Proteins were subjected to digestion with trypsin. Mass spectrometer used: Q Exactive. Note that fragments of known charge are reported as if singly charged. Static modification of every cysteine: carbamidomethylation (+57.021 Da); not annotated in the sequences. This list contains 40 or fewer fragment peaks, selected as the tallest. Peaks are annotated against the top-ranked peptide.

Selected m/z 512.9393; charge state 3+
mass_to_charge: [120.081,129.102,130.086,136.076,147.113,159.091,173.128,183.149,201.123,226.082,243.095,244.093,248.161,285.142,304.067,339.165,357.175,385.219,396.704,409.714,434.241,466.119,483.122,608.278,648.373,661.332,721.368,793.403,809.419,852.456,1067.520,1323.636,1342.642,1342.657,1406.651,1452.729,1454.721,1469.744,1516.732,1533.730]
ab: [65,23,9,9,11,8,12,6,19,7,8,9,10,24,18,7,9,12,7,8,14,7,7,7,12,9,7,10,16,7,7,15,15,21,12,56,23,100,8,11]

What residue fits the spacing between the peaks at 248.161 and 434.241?
Peak-to-peak difference 186.080; matches tryptophan (W), residue mass 186.079.

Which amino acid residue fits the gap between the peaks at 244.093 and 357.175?
Gap: 113.082 | Match: leucine or isoleucine (L/I) | Residue mass: 113.084

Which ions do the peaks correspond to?
147.113 → y1
248.161 → y2
434.241 → y3
648.373 → y5
852.456 → y7
244.093 → b2
357.175 → b3
129.102 → y1-H2O
130.086 → y1-NH3
226.082 → b2-H2O
339.165 → b3-H2O
120.081 → immonium F
159.091 → immonium W

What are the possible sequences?
* ENLLSQGFTIWTK (prob. 99%)

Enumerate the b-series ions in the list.
b2 and b3.

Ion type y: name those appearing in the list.
y1, y2, y3, y5 and y7.

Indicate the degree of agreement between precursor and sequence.
Theoretical m/z 512.9401; mass error -1.5 ppm.